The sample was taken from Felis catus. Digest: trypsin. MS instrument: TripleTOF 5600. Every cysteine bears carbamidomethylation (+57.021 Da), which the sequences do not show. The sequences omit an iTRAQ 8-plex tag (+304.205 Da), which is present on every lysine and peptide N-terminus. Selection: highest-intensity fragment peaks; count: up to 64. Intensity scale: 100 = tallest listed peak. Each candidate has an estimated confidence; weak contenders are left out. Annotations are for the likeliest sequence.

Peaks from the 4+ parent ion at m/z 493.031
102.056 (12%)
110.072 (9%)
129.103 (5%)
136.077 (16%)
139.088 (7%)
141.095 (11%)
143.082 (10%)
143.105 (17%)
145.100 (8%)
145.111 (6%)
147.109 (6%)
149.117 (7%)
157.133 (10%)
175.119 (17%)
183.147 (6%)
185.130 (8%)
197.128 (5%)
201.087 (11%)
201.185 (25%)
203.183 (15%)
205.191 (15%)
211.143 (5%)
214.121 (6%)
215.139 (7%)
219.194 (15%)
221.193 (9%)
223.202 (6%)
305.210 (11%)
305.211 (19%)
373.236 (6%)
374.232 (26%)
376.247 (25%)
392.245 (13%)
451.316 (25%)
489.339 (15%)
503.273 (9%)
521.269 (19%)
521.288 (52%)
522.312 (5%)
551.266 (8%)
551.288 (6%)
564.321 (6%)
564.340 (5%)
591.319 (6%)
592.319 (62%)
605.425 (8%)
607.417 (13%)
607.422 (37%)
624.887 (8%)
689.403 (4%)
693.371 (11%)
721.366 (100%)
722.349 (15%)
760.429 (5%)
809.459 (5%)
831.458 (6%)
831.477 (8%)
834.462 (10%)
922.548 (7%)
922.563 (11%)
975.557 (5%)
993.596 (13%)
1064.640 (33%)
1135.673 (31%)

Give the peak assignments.
175.119 -> y1 +R, 607.417 -> y2 +K, 922.563 -> y5 +LSD, 993.596 -> y6 +A, 1064.640 -> y7 +A, 1135.673 -> y8 +A, 624.887 -> y9 2+ +L, 689.403 -> y10 2+ +E, 392.245 -> b1 +S, 521.288 -> b2 +E, 592.319 -> b3 +A, 721.366 -> b4 +E, 834.462 -> b5 +L, 503.273 -> b2-H2O, 564.321 -> a3, 693.371 -> a4, 143.082 -> internal-AA, 157.133 -> internal-LA-CO, 185.130 -> internal-LA, 201.087 -> internal-EA, 102.056 -> E immonium, 305.211 -> tag ion

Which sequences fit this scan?
SEAELAAALSDKR (prob. 99%)

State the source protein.
Lamin B2 (LMNB2, A0ABI7YKX7), residues 171 to 183.